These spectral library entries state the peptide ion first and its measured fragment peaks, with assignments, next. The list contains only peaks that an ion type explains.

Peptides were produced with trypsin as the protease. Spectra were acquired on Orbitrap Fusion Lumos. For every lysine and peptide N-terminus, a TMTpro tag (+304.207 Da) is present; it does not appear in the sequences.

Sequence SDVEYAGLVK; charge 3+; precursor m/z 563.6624
136.076	30	imm(Y)
305.213	24	cleaved tag
451.320	100	y1
507.277	21	b2
550.386	49	y2
606.339	17	b3
720.491	19	y4
735.384	54	b4
898.447	22	b5
1026.506	23	b7
Assignment confidence: 99%

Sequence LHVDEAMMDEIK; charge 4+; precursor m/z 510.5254
278.182	11	b2^2+
305.213	8	cleaved tag
385.230	20	b4^2+
418.298	6	b1
449.749	46	b5^2+
451.318	100	y1
485.268	69	b6^2+
555.354	7	b2
564.403	18	y2
673.821	18	b9^2+
Assignment confidence: 99%

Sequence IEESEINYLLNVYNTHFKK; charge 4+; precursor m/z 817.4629
136.076	49	imm(Y)
305.215	46	cleaved tag
418.299	30	b1
451.319	80	y1
547.342	63	b2
634.900	25	y5^2+
676.386	38	b3
763.412	32	b4
773.456	47	y7^2+
773.957	78	y7^2+ isotope
874.452	42	b5-H2O
880.010	40	y9^2+
880.511	58	y9^2+ isotope
892.458	100	b5
1005.543	36	b6
1119.582	57	b7
1120.587	58	b7 isotope
Assignment confidence: 99%

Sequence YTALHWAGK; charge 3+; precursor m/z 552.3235
110.071	69	imm(H)
159.091	13	imm(W)
296.149	7	int(HW-CO)
305.214	8	cleaved tag
324.145	7	int(HW)
374.717	4	y4-NH3^2+
440.281	3	a1
445.755	23	b5^2+
451.319	16	y1
451.761	6	y5^2+
468.277	12	b1
508.340	45	y2
569.323	18	b2
579.377	65	y3
612.366	8	a3
622.353	6	b3-H2O
640.361	78	b3
725.450	15	a4
753.445	100	b4
765.456	36	y4
862.510	4	a5
890.505	9	b5
902.517	5	y5
1076.573	1	b6
Assignment confidence: 99%

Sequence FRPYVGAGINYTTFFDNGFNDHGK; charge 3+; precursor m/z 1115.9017
305.216	9	cleaved tag
323.204	28	y3^2+
437.738	13	y5^2+
451.320	21	y1
508.341	100	y2
511.271	16	y6^2+
539.783	24	y7^2+
576.827	13	b8^2+
588.294	7	y8-NH3^2+
596.805	25	y8^2+
608.383	12	b2
633.371	10	b9^2+
645.400	60	y3
654.317	10	y9^2+
690.390	61	b10^2+
727.849	12	y10^2+
760.427	24	y4
771.922	32	b11^2+
813.440	22	b12-H2O^2+
822.447	29	b12^2+
863.964	38	b13-H2O^2+
872.970	30	b13^2+
874.468	26	y5
937.500	11	b14-H2O^2+
946.513	7	b14^2+
947.008	12	b14^2+ isotope
950.548	8	b5-NH3
1021.544	8	y6
1077.552	20	b16^2+
1110.232	34	prec-NH3^3+
1192.602	19	y8
1237.741	11	a9
1265.729	14	b9
1307.625	18	y9
1379.772	15	b10
1454.710	10	y10
1601.769	10	y11
1643.894	9	b12
1702.825	7	y12
1703.838	8	y12 isotope
2154.098	15	b16
2155.090	24	b16 isotope
Assignment confidence: 99%